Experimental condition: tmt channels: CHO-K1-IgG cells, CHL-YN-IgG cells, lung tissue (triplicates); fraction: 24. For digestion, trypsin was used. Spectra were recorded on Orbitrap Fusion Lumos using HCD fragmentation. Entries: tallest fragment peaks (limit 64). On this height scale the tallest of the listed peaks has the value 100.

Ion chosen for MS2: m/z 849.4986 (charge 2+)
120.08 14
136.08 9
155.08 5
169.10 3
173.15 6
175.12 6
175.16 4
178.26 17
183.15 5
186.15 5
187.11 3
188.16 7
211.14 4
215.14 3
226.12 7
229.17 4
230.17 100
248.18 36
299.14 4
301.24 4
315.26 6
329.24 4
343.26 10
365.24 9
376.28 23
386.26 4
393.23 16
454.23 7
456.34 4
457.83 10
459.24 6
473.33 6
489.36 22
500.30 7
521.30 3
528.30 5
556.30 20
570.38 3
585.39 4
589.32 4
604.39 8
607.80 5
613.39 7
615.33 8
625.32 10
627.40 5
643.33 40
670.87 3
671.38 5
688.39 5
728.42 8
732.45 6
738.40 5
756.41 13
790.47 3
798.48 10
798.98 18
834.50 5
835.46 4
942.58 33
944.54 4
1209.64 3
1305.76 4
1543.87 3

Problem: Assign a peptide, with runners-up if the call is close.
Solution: [TMT6plex]-YYSIPLQDLK[TMT6plex]
Certainty: firm, 99%

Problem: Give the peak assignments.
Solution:
230.17	whole tag
643.33	b3
942.58	y6
376.28	y1
489.36	y2
556.30	b2
393.23	b1
756.41	b4
625.32	b3-H2O
136.08	Imm-Y
365.24	a1
728.42	a4
604.39	y3
615.33	a3
454.23	int PLQD
732.45	y4
528.30	a2
738.40	b4-H2O
1305.76	y9
835.46	b5-H2O
1209.64	b8

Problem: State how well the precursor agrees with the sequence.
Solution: The computed m/z is 849.4976; the error is therefore +1.2 ppm.

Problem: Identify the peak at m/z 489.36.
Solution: The annotation at m/z 489.36 is y2, which stands for the last 2 residues (LK), charge 1+.